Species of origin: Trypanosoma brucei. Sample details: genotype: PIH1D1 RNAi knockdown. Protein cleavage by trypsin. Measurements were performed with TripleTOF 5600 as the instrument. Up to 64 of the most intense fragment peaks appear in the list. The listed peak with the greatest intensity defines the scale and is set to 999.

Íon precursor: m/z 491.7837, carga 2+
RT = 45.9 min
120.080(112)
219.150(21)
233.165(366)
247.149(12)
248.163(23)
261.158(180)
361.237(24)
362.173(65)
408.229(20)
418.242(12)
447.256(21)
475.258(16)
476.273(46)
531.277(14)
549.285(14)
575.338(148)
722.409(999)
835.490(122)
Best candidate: FLFVDITK - 0.99
Molecular formula: C49H75N9O12
Monoisotopic mass: 981.5535 Da
Precursor mass error: -0.7 ppm
Cleavages seen: 6 of 7
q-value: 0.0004
Explained peaks: 120.08 (F immonium), 233.17 (a2), 248.16 (y2), 261.16 (b2), 361.24 (y3), 362.17 (internal-FVD), 408.23 (b3), 418.24 (y7^2), 475.26 (internal-LFVD), 476.27 (y4), 575.34 (y5), 722.41 (y6), 835.49 (y7)